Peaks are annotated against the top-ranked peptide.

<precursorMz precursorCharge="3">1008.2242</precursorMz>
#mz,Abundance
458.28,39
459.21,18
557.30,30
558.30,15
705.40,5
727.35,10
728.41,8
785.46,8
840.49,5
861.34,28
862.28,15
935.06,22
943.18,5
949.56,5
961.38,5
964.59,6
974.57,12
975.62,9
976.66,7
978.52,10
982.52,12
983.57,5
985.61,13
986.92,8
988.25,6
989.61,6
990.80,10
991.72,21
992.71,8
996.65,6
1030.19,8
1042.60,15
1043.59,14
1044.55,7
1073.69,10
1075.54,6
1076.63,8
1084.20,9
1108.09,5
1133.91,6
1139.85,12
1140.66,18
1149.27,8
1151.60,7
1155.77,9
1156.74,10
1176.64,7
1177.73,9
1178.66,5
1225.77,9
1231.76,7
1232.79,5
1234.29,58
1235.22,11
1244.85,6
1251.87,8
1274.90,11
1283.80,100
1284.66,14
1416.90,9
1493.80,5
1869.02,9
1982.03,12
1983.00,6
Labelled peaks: y4 (458.28), y5 (557.30), y7 (727.35), y8 (840.49), b8 (1076.63), b9 (1177.73), b12 (1493.80), b14(2+) (861.34), b15 (1869.02), b15(2+) (935.06), b16 (1982.03), b16(2+) (991.72), b16-H2O(2+) (982.52), b19-H2O(2+) (1139.85), y5 M+1 (558.30), b9 M+1 (1178.66), b16 M+1 (1983.00)
Putative peptide: (+229.16)-FGLN(+0.98)TVLTTDNSDLFINSIGIVPSVR, 70% / (+229.16)-FGLNTVLTTDN(+0.98)SDLFINSIGIVPSVR, 10%
Observed mass: 3021.651 Da

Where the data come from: In terms of species, the sample is from Homo sapiens. The sample: material: formalin-fixed paraffin-embedded tumour tissue; clinical group: soft tissue sarcoma; mixed: 10 sarcoma patient samples plus pooled reference; fraction: high-pH fraction 05. The peptides result from digestion with trypsin. Fragment spectra were generated by CID and measured on Orbitrap Fusion Lumos. Low-resolution MS/MS; allow 0.5 m/z on fragment masses.